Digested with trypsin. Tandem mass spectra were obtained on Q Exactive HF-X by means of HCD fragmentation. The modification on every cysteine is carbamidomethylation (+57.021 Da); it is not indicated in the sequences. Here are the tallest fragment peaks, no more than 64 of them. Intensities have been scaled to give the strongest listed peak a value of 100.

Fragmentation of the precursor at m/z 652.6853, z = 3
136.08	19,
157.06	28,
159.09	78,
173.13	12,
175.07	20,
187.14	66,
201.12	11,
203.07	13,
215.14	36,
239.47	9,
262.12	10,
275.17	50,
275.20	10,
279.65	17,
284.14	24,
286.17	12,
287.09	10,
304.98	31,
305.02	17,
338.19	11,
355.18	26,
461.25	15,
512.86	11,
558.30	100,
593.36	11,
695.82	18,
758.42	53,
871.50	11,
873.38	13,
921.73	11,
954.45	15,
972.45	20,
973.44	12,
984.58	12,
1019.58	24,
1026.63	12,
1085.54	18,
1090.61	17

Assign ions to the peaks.
275.17: y3 | 461.25: y4 | 558.30: y5 | 279.65: y5^2 | 758.42: y7 | 871.50: y8 | 984.58: y9 | 203.07: b2 | 873.38: b7 | 972.45: b8 | 1085.54: b9 | 954.45: b8-H2O | 175.07: a2 | 173.13: internal TV-CO | 201.12: internal TV | 284.14: internal PW | 355.18: internal PWA | 159.09: immonium W

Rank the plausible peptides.
  SDWFVHTVLLSLPWAGK [very high, 99%]